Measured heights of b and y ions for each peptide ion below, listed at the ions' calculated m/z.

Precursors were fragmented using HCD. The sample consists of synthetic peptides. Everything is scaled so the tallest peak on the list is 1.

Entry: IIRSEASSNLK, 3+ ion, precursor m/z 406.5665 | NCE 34
1. (147.113,0.880) = y1
2. (260.197,0.270) = y2
3. (374.240,0.090) = y3
4. (383.277,0.040) = b3
5. (461.272,0.110) = y4
6. (496.262,0.320) = y9^2+
7. (548.304,0.330) = y5
8. (552.804,1.000) = y10^2+
9. (599.351,0.300) = b5
10. (619.341,0.120) = y6
11. (670.388,0.070) = b6
12. (748.384,0.050) = y7
13. (835.416,0.070) = y8
14. (958.495,0.170) = b9

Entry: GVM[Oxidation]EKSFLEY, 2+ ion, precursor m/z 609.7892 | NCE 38
1. (157.097,0.210) = b2
2. (182.081,1.000) = y1
3. (304.133,0.260) = b3
4. (311.124,0.030) = y2
5. (433.175,0.110) = b4
6. (561.270,0.070) = b5
7. (648.302,0.100) = b6
8. (786.403,0.040) = y6
9. (795.371,0.130) = b7
10. (908.455,0.050) = b8
11. (915.446,0.020) = y7
12. (1062.481,0.020) = y8

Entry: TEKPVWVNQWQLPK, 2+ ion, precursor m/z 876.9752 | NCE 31
1. (147.113,0.170) = y1
2. (231.098,0.220) = b2
3. (244.166,0.860) = y2
4. (357.250,0.220) = y3
5. (359.193,0.070) = b3
6. (485.308,0.110) = y4
7. (555.314,0.100) = b5
8. (671.388,0.140) = y5
9. (697.883,0.150) = y11^2+
10. (741.393,0.070) = b6
11. (761.930,0.310) = y12^2+
12. (840.461,0.080) = b7
13. (913.489,0.320) = y7
14. (954.504,0.050) = b8
15. (1012.557,0.270) = y8
16. (1082.563,0.070) = b9
17. (1198.637,0.500) = y9
18. (1297.705,0.170) = y10
19. (1394.758,1.000) = y11
20. (1509.785,0.100) = b12

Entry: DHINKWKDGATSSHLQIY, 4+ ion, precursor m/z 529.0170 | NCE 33
1. (182.081,1.000) = y1
2. (253.093,0.400) = b2
3. (295.165,0.060) = y2
4. (366.177,0.130) = b3
5. (461.748,0.090) = b7^2+
6. (480.220,0.020) = b4
7. (510.261,0.020) = y9^2+
8. (519.262,0.050) = b8^2+
9. (526.587,0.260) = b14^3+
10. (547.773,0.010) = b9^2+
11. (564.281,0.160) = b15^3+
12. (583.291,0.030) = b10^2+
13. (606.968,0.350) = b16^3+
14. (608.315,0.030) = b5
15. (633.815,0.010) = b11^2+
16. (644.662,0.020) = b17^3+
17. (720.847,0.070) = b13^2+
18. (789.376,0.130) = b14^2+
19. (794.394,0.010) = b6
20. (845.918,0.090) = b15^2+
21. (847.431,0.010) = y7
22. (909.948,0.030) = b16^2+

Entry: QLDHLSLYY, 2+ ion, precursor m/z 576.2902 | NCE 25
1. (182.081,1.000) = y1
2. (345.145,0.568) = y2
3. (347.680,0.025) = b6^2+
4. (404.222,0.074) = b7^2+
5. (485.753,0.062) = b8^2+
6. (607.320,0.086) = b5
7. (658.345,0.025) = y5
8. (694.352,0.161) = b6
9. (807.436,0.864) = b7
10. (910.430,0.037) = y7
11. (970.499,0.654) = b8

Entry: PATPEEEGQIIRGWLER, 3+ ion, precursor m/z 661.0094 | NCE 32
1. (169.097,0.310) = b2
2. (175.119,0.070) = y1
3. (270.145,0.210) = b3
4. (614.352,0.080) = y10^2+
5. (660.346,0.030) = y5
6. (661.341,0.300) = b12^2+
7. (678.873,0.080) = y11^2+
8. (743.394,0.130) = y12^2+
9. (807.915,0.140) = y13^2+
10. (856.442,1.000) = y14^2+
11. (906.966,0.270) = y15^2+
12. (942.484,0.170) = y16^2+

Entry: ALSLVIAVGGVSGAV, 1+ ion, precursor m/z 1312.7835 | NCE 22
1. (597.397,0.180) = b6
2. (645.357,0.160) = y8
3. (668.434,0.430) = b7
4. (716.394,0.280) = y9
5. (767.503,0.810) = b8
6. (824.524,0.330) = b9
7. (829.478,0.190) = y10
8. (881.545,0.500) = b10
9. (980.614,1.000) = b11
10. (1067.646,0.500) = b12
11. (1195.704,0.600) = b14

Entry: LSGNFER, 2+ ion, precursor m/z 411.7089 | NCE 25
1. (175.119,0.040) = y1
2. (201.123,0.190) = b2
3. (304.162,0.030) = y2
4. (355.167,0.030) = y6^2+
5. (451.230,0.060) = y3
6. (565.273,0.050) = y4
7. (622.294,0.730) = y5
8. (709.326,1.000) = y6

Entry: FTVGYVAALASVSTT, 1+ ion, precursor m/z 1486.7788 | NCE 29
1. (568.277,0.312) = b5
2. (667.345,0.365) = b6
3. (738.382,0.516) = b7
4. (809.419,0.774) = b8
5. (922.503,1.000) = b9
6. (993.540,0.613) = b10
7. (1080.572,0.226) = b11